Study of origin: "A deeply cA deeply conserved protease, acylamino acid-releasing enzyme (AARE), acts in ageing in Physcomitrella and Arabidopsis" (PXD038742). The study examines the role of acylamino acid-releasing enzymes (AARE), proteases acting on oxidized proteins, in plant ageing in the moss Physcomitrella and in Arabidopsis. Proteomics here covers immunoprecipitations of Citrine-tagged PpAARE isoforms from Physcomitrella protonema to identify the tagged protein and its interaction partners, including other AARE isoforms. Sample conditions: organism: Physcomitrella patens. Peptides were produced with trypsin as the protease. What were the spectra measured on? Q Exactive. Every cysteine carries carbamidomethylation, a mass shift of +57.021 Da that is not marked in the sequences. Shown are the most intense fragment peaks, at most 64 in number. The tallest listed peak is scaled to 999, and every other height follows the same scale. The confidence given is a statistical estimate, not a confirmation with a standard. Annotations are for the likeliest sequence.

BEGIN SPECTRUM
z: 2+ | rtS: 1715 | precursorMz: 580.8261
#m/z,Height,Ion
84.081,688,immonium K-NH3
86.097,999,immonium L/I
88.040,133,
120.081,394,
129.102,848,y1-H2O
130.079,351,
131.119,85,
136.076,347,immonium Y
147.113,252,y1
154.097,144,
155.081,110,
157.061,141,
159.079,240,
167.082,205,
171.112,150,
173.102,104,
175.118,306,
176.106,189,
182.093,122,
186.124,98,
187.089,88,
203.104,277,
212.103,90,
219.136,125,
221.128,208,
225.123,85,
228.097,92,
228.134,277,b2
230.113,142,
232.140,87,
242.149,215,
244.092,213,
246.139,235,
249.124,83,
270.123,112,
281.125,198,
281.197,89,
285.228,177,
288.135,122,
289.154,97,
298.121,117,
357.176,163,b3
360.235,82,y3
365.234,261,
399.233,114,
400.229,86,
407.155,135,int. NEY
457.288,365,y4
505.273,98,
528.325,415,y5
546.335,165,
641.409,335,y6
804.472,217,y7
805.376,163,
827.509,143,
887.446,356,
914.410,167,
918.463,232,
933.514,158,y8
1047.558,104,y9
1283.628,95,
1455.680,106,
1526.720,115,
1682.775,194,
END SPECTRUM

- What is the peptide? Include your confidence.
  INEYLAPGRK, 0.99